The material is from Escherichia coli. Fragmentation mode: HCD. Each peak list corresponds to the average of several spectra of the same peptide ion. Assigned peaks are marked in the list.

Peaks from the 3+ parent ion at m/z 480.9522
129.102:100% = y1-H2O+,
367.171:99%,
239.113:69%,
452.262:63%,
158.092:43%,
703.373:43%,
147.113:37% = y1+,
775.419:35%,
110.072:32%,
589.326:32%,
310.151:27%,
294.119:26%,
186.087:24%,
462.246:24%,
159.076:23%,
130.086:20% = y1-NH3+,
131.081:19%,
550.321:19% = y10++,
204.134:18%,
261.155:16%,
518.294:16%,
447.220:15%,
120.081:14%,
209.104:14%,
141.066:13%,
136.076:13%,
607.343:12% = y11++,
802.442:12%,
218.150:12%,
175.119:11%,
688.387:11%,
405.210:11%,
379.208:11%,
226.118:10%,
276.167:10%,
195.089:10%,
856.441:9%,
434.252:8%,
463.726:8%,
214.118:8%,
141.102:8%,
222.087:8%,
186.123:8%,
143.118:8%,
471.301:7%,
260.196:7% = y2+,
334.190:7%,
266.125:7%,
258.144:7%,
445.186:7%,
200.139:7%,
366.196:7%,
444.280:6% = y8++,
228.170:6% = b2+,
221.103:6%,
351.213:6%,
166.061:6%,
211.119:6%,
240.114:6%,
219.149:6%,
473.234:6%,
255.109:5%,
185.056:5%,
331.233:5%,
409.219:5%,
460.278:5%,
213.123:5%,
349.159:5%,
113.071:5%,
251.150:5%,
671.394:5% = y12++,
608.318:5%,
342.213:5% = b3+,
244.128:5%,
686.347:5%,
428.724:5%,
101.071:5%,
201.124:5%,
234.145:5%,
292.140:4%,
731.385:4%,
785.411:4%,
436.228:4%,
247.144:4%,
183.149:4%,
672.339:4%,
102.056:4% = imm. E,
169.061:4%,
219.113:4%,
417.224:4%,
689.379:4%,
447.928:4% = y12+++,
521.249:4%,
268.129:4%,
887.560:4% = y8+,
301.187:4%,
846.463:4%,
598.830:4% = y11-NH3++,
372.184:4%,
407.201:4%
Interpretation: VKNPN[+0.9840]TGKEIVIK (probable)
Matched intensity: 18%
Cleavages seen: 6 of 12
Organism: Escherichia coli